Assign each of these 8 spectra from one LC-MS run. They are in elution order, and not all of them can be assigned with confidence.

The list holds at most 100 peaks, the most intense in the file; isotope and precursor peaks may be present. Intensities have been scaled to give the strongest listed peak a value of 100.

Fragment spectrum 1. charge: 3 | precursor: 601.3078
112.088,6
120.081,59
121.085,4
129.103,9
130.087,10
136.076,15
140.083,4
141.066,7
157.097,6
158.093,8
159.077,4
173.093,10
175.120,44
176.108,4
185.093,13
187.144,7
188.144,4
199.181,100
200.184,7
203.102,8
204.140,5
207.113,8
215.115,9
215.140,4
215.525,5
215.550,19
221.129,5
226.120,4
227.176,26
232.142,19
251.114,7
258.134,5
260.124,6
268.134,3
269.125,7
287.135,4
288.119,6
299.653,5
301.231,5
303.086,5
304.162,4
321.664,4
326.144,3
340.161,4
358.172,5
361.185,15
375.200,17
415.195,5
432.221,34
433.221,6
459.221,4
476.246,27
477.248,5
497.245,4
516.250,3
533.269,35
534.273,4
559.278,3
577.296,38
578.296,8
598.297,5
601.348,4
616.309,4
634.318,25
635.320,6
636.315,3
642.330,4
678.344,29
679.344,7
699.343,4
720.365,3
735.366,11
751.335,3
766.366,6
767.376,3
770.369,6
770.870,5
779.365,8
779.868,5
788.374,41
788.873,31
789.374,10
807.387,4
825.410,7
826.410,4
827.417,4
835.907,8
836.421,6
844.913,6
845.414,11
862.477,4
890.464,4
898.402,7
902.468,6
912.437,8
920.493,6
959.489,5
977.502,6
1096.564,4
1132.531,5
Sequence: ILTE[+57.0215]RGYSFTTTAER [moderate, 70%]
Peak assignments: 199.181 (a2); 120.081 (Imm-F); 175.120 (y1); 788.374 (y13(2+)); 577.296 (y5); 788.873 (y13(2+) 13C); 678.344 (y6); 476.246 (y4); 227.176 (b2); 375.200 (y3); 136.076 (Imm-Y); 185.093 (int. TT-H2O); 845.414 (y14(2+) 13C); 789.374 (y13(2+) 13C2); 173.093 (int. TA); 835.907 (y14-H2O(2+)); 203.102 (int. TT); 578.296 (y5 13C); 779.365 (y13-H2O(2+)); 158.093 (y1-NH3); 912.437 (y8); 187.144 (int. LT-CO); 200.184 (a2 13C); 679.344 (y6 13C); 825.410 (y7); 288.119 (int. TE[+57.0215]); 844.913 (y14(2+)); 112.088 (Imm-R-NH3); 977.502 (b8); 260.124 (int. TE[+57.0215]-CO); 358.172 (y3-NH3); 779.868 (y13-H2O(2+) 13C); 1132.531 (y10); 477.248 (y4 13C); 959.489 (b8-H2O); 304.162 (y2); 287.135 (y2-NH3); 121.085 (Imm-F 13C); 862.477 (a7); 890.464 (b7); 826.410 (y7 13C); 807.387 (y7-H2O); 459.221 (y4-NH3); 215.140 (int. LT); 827.417 (y7 13C2); 559.278 (y5-H2O); 636.315 (y11-NH3(2+))

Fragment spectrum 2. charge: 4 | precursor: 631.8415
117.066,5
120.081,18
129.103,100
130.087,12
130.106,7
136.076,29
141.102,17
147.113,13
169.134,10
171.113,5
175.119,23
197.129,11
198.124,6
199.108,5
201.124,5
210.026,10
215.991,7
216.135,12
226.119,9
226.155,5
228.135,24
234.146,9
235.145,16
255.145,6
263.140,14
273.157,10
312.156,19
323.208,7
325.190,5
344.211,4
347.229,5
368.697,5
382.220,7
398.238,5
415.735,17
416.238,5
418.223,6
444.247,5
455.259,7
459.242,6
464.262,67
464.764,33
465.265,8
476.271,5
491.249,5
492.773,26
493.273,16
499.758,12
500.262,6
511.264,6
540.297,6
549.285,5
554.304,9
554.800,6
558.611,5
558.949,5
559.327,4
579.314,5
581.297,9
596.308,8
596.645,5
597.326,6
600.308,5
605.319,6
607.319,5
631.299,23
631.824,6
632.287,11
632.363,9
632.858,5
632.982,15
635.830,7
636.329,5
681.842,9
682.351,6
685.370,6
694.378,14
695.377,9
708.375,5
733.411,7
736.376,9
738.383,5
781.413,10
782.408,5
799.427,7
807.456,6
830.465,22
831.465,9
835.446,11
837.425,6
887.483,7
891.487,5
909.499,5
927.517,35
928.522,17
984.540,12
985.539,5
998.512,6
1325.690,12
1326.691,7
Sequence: unknown

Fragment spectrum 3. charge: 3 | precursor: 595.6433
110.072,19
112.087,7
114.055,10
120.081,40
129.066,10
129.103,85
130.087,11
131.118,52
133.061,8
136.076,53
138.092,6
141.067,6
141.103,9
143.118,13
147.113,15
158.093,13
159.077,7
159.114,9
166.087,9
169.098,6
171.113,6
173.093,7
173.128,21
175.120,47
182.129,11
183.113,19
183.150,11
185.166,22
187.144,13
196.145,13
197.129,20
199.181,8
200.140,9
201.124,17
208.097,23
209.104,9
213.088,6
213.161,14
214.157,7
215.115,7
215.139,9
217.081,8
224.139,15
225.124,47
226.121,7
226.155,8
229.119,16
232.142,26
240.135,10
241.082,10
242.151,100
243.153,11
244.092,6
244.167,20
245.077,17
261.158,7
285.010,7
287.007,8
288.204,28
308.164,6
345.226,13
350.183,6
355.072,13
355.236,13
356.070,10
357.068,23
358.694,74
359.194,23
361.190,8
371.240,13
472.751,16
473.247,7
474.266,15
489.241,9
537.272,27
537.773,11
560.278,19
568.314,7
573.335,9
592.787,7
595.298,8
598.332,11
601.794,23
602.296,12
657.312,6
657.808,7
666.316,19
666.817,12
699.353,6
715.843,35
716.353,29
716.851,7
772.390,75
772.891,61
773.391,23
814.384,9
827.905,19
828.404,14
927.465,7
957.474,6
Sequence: IQLVEEELDRAQE[+57.0215]R [moderate, 75%]
Peak assignments: 242.151 (b2); 772.390 (y12(2+)); 358.694 (y5(2+)); 772.891 (y12(2+) 13C); 175.120 (y1); 225.124 (b2-NH3); 715.843 (y11(2+)); 537.272 (y8(2+)); 601.794 (y9(2+)); 773.391 (y12(2+) 13C2); 359.194 (y5(2+) 13C); 560.278 (y4); 827.905 (y13-NH3(2+)); 666.316 (y10(2+)); 472.751 (y7(2+)); 224.139 (b2-H2O); 828.404 (y13-NH3(2+) 13C); 158.093 (y1-NH3); 355.236 (b3); 666.817 (y10(2+) 13C); 602.296 (y9(2+) 13C); 243.153 (b2 13C); 537.773 (y8(2+) 13C); 489.241 (y3); 814.384 (y6-NH3); 361.190 (y2); 927.465 (y7-NH3); 112.087 (Imm-R-NH3); 214.157 (a2); 657.808 (y10-NH3(2+)); 592.787 (y9-H2O(2+)); 699.353 (y5-NH3); 657.312 (y10-H2O(2+)); 350.183 (y5-NH3(2+))

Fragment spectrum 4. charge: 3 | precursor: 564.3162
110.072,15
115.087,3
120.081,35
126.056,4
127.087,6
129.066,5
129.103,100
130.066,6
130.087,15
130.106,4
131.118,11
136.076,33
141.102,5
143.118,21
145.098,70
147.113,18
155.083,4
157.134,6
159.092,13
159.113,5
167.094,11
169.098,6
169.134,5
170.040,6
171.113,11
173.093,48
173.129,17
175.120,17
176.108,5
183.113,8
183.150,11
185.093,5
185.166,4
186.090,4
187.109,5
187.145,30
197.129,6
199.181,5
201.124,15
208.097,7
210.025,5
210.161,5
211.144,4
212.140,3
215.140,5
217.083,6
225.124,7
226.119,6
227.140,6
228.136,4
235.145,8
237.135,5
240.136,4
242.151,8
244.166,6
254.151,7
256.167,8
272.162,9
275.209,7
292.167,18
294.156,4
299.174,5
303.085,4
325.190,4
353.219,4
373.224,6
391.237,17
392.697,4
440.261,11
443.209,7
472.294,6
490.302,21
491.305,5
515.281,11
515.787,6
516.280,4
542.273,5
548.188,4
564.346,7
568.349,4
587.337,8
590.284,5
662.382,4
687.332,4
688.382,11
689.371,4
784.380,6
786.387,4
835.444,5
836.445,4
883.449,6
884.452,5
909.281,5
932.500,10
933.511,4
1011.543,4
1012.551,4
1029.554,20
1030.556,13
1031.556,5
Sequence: TAVYKVPPFTFH[+57.0215]VK [strong, 90%]
Modifications: carbamidomethylation on H12 | Matched intensity: 54% | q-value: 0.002
Peak assignments: 129.103 (y1-H2O); 145.098 (a2); 173.093 (b2); 120.081 (Imm-F); 136.076 (Imm-Y); 490.302 (int. VYKV); 1029.554 (y8); 147.113 (y1); 391.237 (int. VYK); 130.087 (y1-NH3); 110.072 (Imm-H); 1030.556 (y8 13C); 440.261 (y3); 688.382 (y5); 515.281 (y8(2+)); 932.500 (y7); 272.162 (b3); 587.337 (y4); 443.209 (int. TFH[+57.0215]); 254.151 (b3-H2O); 515.787 (y8(2+) 13C); 244.166 (a3); 784.380 (int. PPFTFH[+57.0215]); 542.273 (int. TFH[+57.0215]V); 1031.556 (y8 13C2); 835.444 (y6); 491.305 (int. VYKV 13C); 130.106 (y1-H2O 13C); 687.332 (int. PFTFH[+57.0215]); 836.445 (y6 13C); 1012.551 (y8-H2O 13C); 1011.543 (y8-H2O); 155.083 (b2-H2O); 662.382 (b6); 933.511 (y7 13C)

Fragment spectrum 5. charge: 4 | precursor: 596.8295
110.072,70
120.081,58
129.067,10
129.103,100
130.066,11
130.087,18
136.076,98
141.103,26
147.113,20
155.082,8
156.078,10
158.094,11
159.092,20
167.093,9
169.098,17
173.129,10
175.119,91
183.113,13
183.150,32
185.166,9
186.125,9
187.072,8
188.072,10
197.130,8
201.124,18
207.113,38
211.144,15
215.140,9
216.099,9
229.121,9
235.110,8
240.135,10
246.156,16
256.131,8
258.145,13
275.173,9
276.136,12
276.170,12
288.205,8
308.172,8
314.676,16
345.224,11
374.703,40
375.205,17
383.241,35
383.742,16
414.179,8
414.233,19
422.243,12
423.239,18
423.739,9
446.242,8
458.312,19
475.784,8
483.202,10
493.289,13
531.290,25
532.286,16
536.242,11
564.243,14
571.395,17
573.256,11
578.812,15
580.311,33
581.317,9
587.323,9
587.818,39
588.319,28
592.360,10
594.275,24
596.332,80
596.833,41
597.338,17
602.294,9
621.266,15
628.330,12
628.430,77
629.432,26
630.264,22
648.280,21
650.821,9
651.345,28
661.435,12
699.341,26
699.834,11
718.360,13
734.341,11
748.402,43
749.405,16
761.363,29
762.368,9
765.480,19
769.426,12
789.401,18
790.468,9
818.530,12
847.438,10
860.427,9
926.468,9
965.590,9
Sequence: GKLH[+57.0215]VLLFKEEGEVPASAFQK [moderate, 70%]
Peak assignments: 129.103 (y1-H2O); 110.072 (Imm-H); 120.081 (Imm-F); 748.402 (y7); 596.833 (prec(4+)); 374.703 (y7(2+)); 580.311 (y5); 651.345 (y6); 141.103 (b3-H2O(2+)); 147.113 (y1); 130.087 (y1-NH3); 169.098 (b2-NH3); 375.205 (y7(2+) 13C); 749.405 (y7 13C); 493.289 (b4); 258.145 (y2-NH3); 818.530 (b7); 769.426 (b13(2+)); 422.243 (y3); 592.360 (b5); 581.317 (y5 13C); 275.173 (y2); 965.590 (b8); 186.125 (b2); 602.294 (int. PASAFQ); 256.131 (int. PAS)

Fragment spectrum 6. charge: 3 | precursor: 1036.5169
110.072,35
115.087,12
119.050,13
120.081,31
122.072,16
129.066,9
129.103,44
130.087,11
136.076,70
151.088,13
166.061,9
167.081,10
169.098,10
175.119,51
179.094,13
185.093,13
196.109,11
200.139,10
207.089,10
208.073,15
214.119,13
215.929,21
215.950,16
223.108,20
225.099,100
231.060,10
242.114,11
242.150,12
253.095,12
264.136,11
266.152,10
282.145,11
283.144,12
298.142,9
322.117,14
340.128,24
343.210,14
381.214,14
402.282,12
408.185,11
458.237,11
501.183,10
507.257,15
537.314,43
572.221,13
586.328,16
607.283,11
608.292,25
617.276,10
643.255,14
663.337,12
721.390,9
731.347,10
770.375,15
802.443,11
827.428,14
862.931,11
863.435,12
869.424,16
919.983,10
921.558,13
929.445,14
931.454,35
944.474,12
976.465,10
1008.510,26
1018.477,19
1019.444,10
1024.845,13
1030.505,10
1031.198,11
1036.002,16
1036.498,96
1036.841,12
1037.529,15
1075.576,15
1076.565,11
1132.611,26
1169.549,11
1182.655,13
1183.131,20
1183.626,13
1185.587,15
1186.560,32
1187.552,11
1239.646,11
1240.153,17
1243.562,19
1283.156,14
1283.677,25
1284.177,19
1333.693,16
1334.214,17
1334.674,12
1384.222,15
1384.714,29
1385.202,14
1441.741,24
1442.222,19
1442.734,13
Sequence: SHDTTSN[+0.9840]TLAQLLAKAERVSSHANAAQER [moderate, 65%]; else SHDTTSNTLAQ[+0.9840]LLAKAERVSSHANAAQER [very weak, 10%]
Positional isomers that this scan does not fully resolve.
Peak assignments under the best match: 225.099 (b2); 175.119 (y1); 110.072 (Imm-H); 1384.714 (y26(2+)); 1283.677 (y24(2+)); 340.128 (b3); 1284.177 (y24(2+) 13C); 1442.222 (y27(2+)); 1334.214 (y25(2+)); 1075.576 (y20(2+)); 322.117 (b3-H2O); 343.210 (int. RVS); 827.428 (b16(2+)); 1442.734 (y27(2+) 13C); 1182.655 (y22(2+)); 663.337 (y12(2+)); 863.435 (y16(2+) 13C); 862.931 (y16(2+)); 1169.549 (y11); 1030.505 (prec-H2O(3+)); 207.089 (b2-H2O)

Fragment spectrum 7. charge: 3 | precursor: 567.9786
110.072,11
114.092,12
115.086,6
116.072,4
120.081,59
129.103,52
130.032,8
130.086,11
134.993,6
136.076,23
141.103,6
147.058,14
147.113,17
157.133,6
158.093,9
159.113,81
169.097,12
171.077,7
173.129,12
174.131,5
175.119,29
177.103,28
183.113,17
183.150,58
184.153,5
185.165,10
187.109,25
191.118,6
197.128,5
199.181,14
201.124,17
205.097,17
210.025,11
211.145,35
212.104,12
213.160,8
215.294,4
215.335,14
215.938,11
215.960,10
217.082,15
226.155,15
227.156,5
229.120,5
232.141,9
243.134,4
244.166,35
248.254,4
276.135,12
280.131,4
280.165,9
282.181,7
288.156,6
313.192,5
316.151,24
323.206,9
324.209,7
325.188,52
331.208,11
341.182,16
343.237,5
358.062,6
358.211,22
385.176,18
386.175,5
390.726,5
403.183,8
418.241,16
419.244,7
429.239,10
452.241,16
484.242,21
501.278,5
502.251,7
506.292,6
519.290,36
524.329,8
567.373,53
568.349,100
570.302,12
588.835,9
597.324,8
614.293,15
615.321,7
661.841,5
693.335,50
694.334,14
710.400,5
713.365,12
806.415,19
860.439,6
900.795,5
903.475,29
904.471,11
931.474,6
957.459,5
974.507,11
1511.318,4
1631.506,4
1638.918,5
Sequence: SVTDVIIAPLC[+71.0371]TSVGR [strong, 90%]
Modifications: propionamide on C11 | Matched intensity: 32% | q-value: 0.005
Peak assignments: 159.113 (a2); 693.335 (y6); 519.290 (y5); 903.475 (y8); 175.119 (y1); 187.109 (b2); 316.151 (int. VTD); 484.242 (b5-H2O); 806.415 (y7); 385.176 (b4-H2O); 452.241 (y8(2+)); 418.241 (y4); 694.334 (y6 13C); 169.097 (b2-H2O); 904.471 (y8 13C); 974.507 (y9); 331.208 (y3); 158.093 (y1-NH3); 232.141 (y2); 403.183 (b4); 597.324 (b6-H2O); 419.244 (y4 13C); 502.251 (b5); 282.181 (int. IAP); 288.156 (b3); 386.175 (b4-H2O 13C); 501.278 (y5-H2O)

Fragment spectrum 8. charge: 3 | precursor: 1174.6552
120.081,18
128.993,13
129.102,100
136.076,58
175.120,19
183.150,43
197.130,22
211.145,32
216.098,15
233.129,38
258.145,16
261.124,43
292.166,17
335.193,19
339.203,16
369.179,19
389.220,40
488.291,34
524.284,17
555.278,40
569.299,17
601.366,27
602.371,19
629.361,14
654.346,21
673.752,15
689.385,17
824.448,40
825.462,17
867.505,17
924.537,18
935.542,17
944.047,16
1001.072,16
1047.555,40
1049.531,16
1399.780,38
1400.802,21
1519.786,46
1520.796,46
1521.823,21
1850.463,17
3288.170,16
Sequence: AKGPLASQISGLYLPYKVLPVGDEVVGIVGYTSK via the M+3 peak [weak, 55%]
Peak assignments: 129.102 (y1-H2O); 136.076 (Imm-Y); 1520.796 (y15 13C); 1519.786 (y15); 555.278 (y5); 389.220 (int. PYK); 824.448 (y8); 1399.780 (b14); 601.366 (int. PYKVL); 654.346 (y6); 369.179 (int. PVGD); 335.193 (y3); 602.371 (int. PYKVL 13C); 935.542 (b10-H2O); 339.203 (int. GPLA); 944.047 (b18(2+)); 258.145 (int. ISG)

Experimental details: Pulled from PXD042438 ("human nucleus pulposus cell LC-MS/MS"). Sample source (organism): Homo sapiens. NP-40 lysis, co-immunoprecipitation with anti-TFEB antibody and protein A/G beads, SDS-PAGE, in-gel alkylation and tryptic digestion; LC-MS/MS on Q Exactive, searched with Proteome Discoverer 1.4/Mascot for lysine monomethylation. Sample conditions: material: nucleus pulposus cells; extract: co-immunoprecipitate, SDS-PAGE in-gel digest. Proteins were digested with trypsin. Fragmentation was carried out by HCD, with Q Exactive as the instrument.